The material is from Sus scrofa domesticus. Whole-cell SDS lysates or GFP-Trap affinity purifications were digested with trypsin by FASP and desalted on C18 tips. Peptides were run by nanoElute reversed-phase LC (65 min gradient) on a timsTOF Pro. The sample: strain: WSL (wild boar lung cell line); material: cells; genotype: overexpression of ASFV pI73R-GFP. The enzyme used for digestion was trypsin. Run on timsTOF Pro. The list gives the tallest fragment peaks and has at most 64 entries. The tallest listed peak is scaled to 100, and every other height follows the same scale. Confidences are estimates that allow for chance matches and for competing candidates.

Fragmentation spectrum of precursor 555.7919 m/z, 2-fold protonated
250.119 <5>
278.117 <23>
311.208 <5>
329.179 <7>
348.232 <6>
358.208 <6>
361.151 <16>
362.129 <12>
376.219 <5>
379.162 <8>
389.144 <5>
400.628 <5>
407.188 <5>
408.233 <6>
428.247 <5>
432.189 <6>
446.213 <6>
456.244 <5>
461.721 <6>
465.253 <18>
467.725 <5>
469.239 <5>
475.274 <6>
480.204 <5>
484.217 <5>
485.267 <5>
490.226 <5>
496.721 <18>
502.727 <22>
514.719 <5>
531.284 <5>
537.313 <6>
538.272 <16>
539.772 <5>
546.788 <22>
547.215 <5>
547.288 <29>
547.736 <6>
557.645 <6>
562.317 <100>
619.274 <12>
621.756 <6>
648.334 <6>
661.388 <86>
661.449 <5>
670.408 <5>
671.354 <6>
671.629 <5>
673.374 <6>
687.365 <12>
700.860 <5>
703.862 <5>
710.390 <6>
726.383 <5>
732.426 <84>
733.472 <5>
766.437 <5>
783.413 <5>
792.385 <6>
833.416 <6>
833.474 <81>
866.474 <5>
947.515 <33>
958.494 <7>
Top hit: YNTAVSQLSK
How sure: 99%
Mods: none
Theoretical neutral mass: 1109.5717 Da
Error: -2.2 ppm
Bonds covered: 5 of 9
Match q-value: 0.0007
Fragment assignments:
250.119 a2
278.117 b2
361.151 b3-H2O
379.162 b3
408.233 y8-H2O++
432.189 b4-H2O
465.253 y9-H2O++
546.788 precursor-H2O++
547.288 precursor-H2O++ M+1
562.317 y5
619.274 b6-NH3
661.388 y6
732.426 y7
833.474 y8
947.515 y9